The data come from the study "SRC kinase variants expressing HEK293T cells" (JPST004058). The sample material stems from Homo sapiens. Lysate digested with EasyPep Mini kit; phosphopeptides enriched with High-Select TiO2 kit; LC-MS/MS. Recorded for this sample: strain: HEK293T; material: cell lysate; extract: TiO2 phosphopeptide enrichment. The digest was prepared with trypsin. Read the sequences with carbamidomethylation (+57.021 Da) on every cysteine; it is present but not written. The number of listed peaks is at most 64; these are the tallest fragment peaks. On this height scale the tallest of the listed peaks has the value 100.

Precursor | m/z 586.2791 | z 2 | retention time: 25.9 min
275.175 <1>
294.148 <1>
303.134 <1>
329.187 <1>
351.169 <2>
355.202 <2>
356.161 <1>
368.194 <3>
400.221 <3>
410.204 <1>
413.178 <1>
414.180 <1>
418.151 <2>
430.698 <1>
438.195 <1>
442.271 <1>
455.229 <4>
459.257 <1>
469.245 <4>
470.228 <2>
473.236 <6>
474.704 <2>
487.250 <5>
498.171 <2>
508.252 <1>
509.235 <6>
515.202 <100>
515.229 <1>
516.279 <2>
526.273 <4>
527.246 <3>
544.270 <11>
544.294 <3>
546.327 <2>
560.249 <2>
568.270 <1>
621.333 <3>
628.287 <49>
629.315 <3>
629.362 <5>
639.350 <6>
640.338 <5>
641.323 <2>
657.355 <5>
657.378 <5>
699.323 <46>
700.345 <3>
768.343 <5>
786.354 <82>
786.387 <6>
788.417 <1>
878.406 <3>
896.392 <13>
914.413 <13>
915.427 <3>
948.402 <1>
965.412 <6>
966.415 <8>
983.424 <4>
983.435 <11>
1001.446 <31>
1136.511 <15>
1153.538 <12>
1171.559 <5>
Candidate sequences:
1. GLSQSALPY[Phospho]R (99%)
PTMs: phosphorylation on Y9
Molecular formula: C48H79N14O18P
Theoretical neutral mass: 1170.5434 Da
Error: +0.2 ppm
Bond coverage: 7 of 9
From protein: Small ribosomal subunit protein uS15 (RPS13, P62277)
Position in protein: 10-19
Protein's organism: Homo sapiens
Neutral mass: 1170.544 Da
Explained peaks:
y2: 418.151
y3: 515.202
y4: 628.287
y5: 699.323
y6: 786.354
y7: 914.413
y8: 1001.446
b5: 473.236
b6: 544.270
b7: 657.355
y3-NH3: 498.171
y6-H2O: 768.343
y8-H2O: 983.435
b4-H2O: 368.194
b5-H2O: 455.229
b6-NH3: 527.246
b7-H2O: 639.350
a6: 516.279
a7: 629.362
prec: 1171.559
int(QSAL): 400.221